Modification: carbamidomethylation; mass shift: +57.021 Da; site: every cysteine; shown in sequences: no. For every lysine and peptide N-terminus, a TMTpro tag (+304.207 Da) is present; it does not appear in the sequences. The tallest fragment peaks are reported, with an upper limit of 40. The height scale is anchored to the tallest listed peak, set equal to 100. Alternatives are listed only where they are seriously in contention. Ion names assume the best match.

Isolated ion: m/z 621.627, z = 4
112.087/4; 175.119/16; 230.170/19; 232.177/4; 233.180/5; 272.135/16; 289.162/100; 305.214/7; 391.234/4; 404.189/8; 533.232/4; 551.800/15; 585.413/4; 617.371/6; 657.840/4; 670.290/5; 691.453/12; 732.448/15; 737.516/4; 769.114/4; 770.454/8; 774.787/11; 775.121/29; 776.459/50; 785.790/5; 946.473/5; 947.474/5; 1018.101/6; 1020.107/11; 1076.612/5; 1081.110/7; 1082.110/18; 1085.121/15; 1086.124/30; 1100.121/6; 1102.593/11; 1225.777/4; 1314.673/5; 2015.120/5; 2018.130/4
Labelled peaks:
| m/z | ion |
|---|---|
| 175.12 | y1 +R |
| 289.16 | y2 +N |
| 404.19 | y3 +D |
| 533.23 | y4 +E |
| 670.29 | y5 +H |
| 1102.59 | y6 +K |
| 551.80 | y6++ |
| 1314.67 | y8 +PD |
| 657.84 | y8++ |
| 737.52 | b1 +K |
| 585.41 | b2++ +K |
| 691.45 | b4++ +PD |
| 732.45 | b8+++ |
| 272.14 | y2-NH3 |
| 617.37 | p-NH3++++ |
| 112.09 | imm R-NH3 |
| 305.21 | intact tag |
Likeliest peptide: KKPDKHEDNR
Estimated probability: 99%
PTMs: only the fixed ones
Elemental formula: C84[13C]28H187N23[15N]8O30
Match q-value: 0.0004
From protein: LIM domain only protein 7 (LMO7, Q8WWI1)
Measured neutral mass: 2482.479 Da

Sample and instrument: Sample conditions: organism: Homo sapiens; influenza A virus; strain: A549; material: cells; fraction: F14. The digestion used trypsin. The technique used to fragment the peptides was HCD.